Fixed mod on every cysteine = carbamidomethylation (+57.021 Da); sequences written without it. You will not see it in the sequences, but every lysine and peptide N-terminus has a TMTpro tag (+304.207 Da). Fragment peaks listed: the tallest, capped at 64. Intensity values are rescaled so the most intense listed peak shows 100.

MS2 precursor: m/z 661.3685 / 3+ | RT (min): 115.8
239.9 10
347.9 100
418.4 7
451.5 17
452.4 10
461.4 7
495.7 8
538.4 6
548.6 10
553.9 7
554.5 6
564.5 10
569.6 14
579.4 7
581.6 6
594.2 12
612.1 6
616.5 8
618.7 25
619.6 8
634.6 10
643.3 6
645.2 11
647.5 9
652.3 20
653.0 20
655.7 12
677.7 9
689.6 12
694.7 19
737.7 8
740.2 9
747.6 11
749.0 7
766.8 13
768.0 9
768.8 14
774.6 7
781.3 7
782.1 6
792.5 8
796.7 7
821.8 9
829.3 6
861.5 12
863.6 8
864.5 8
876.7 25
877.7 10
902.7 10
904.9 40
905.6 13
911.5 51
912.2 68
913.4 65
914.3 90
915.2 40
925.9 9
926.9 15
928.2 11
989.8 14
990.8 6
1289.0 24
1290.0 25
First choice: TIVEELLADSEFRR
Certainty: 99%
Calculated monoisotopic mass: 1981.0805 Da | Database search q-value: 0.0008
Marked peaks: y3++ 239.9, y5++ 347.9, b6++ 495.7, y9++ 553.9, y10++ or b3 618.7, b9++ 645.2, precursor-H2O+++ 655.7, y5-NH3 677.7, y5 694.7, b4 747.6, y7-NH3 863.6, b5 876.7, b5 M+1 877.7, b13++ 904.9, b6 989.8, b6 M+1 990.8, b9 1289.0

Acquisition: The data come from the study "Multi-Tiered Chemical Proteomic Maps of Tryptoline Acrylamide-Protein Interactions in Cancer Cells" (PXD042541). Biological source: Homo sapiens. Sample details: strain: Ramos; material: cells. Enzyme used for proteolysis: trypsin. MS/MS fragmentation: CID. Fragment tolerance: 0.5 m/z.